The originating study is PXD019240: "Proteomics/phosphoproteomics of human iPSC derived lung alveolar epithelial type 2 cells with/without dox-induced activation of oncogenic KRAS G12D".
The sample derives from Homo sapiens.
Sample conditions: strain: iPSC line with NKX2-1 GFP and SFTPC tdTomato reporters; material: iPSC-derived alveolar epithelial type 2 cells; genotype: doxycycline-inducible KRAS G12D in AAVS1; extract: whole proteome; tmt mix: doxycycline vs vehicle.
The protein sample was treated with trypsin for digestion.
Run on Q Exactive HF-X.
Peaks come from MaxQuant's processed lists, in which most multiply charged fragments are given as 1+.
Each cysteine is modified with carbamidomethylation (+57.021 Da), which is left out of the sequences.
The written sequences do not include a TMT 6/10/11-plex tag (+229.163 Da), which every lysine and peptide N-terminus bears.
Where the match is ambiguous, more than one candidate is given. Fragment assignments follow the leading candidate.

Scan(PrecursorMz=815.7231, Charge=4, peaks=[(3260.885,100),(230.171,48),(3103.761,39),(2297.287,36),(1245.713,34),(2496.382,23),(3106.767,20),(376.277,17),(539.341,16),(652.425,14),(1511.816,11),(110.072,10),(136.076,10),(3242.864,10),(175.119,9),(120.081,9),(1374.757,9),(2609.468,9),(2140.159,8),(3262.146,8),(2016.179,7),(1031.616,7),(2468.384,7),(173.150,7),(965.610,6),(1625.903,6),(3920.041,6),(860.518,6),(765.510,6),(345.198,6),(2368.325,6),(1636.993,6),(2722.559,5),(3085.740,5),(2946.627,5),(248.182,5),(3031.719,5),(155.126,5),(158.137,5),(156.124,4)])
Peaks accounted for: 376.28 y1, 539.34 y2, 652.43 y3, 765.51 y4, 345.20 b1, 1031.62 b5, 1245.71 b7, 1374.76 b8, 1511.82 b9, 110.07 immonium H, 136.08 immonium Y, 230.17 cleaved tag
Candidates:
1. DESLKVDEHLAKQDAQILYK: probable, 90%
Monoisotopic mass: 3258.8635 Da
Error: -0.1 ppm
Explained intensity: 34%
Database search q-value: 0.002
Source protein: Annexin A3 (ANXA3, P12429)
Protein's organism: Homo sapiens
Residues the ladder does not order: E2-K5, V6-D7, L10-Q16